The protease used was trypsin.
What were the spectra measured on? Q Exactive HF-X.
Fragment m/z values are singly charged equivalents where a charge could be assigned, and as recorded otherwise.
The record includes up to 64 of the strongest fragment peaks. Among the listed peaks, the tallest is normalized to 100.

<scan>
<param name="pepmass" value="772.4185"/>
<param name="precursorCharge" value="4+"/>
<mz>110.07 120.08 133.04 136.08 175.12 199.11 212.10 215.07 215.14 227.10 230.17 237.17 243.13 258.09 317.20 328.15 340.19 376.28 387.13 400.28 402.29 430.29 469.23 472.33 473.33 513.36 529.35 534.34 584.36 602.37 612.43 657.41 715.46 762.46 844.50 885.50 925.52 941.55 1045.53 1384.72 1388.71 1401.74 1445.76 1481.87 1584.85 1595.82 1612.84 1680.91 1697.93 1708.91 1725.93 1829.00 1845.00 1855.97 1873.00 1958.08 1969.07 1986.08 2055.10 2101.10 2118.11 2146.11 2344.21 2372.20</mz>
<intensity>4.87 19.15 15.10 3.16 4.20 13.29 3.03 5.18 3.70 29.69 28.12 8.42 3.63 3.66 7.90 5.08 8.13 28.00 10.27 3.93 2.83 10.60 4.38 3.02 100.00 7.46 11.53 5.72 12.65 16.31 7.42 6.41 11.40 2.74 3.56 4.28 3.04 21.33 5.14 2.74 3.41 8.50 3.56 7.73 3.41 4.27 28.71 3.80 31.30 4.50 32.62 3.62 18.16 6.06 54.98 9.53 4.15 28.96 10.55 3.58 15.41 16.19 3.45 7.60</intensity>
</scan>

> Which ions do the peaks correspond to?
ion	m/z
y2+	473.33
b14+	1873.00
b13+	1725.93
a13+	1697.93
int. PE	227.10
b15+	1986.08
b12+	1612.84
whole tag	230.17
y1+	376.28
y6+	941.55
Imm-F	120.08
a14+	1845.00
y3+	602.37
b16+	2146.11
a16+	2118.11
Imm-C(cam)	133.04
int. PE-CO	199.11
y3-H2O+	584.36
b3+	529.35
y4+	715.46
b2+	430.29
int. C(cam)PE	387.13
a15+	1958.08
b10+	1401.74
y2++	237.17
int. PEI	340.19
b1+	317.20
b18+	2372.20
b4+	657.41
b14-NH3+	1855.97
b7+	1045.53
b13-NH3+	1708.91
int. PEIE	469.23
b6+	885.50
b12-NH3+	1595.82
b15-NH3+	1969.07
int. EI-CO	215.14
int. C(cam)P	258.09
int. EI	243.13
y5+	844.50
a18+	2344.21
a12+	1584.85
int. PN	212.10
a2+	402.29
b10-NH3+	1384.72

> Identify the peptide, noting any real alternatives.
(tmt)-SLVQNNC(cam)LSRPNIFLC(cam)PEIEPK(tmt) 99%

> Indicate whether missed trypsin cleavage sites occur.
The peptide contains none.

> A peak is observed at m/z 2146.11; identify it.
Peak m/z 2146.11 -> b16+: the first 16 residues (SLVQNNCLSRPNIFLC), charge 1+.

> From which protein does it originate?
SWI/SNF complex subunit SMARCC2 (SMARCC2, Q8TAQ2), residues 130 to 151.